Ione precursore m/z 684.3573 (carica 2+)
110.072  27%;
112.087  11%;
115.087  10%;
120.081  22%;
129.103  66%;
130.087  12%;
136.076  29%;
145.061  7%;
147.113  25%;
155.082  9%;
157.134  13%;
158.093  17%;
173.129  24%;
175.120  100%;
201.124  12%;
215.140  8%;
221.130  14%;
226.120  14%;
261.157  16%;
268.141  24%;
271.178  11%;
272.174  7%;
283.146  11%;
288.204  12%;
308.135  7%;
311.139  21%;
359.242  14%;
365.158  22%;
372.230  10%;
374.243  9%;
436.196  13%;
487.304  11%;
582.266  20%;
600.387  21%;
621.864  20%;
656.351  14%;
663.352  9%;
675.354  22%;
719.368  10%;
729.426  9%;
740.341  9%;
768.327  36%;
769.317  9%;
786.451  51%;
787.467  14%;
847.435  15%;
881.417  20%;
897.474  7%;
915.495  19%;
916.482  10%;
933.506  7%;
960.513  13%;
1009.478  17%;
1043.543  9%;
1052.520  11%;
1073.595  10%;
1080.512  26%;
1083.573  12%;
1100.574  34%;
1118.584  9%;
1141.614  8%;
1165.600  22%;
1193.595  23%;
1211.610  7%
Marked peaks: 175.120 y1 +R, 288.204 y2 +L, 359.242 y3 +A, 487.304 y4 +Q, 600.387 y5 +L, 729.426 y6 +E, 786.451 y7 +G, 915.495 y8 +E, 1043.543 y10 +GA, 1100.574 y11 +G, 268.141 b2 +[-17.0265]-QR, 582.266 b6, 768.327 b8 +GE, 881.417 b9 +L, 1009.478 b10 +Q, 1080.512 b11 +A, 1193.595 b12 +L, 158.093 y1-NH3, 271.178 y2-NH3, 897.474 y8-H2O, 308.135 b3-NH3, 365.158 b4-NH3, 436.196 b5-NH3, 311.139 b7-H2O++, 740.341 a8, 1052.520 a11, 1165.600 a12, 675.354 precursor-H2O++, 112.087 imm(R-NH3)
Candidate sequences:
- [-17.0265]-QRGGAEGELQALR, 99%
Calculated monoisotopic mass: 1366.6953 Da
Backbone bonds with an ion: 10 of 12
Protein's organism: Homo sapiens

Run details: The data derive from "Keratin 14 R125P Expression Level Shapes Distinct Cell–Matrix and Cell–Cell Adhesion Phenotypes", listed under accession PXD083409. The biological material was derived from Homo sapiens. Sample conditions: material: integrin adhesion complexes from keratinocytes; time: 72 h culture; extract: DTBP-crosslinked integrin adhesion complex isolation, in-gel trypsin digestion. Enzyme used for proteolysis: trypsin. The mass spectrometer used for acquisition was Q Exactive HF.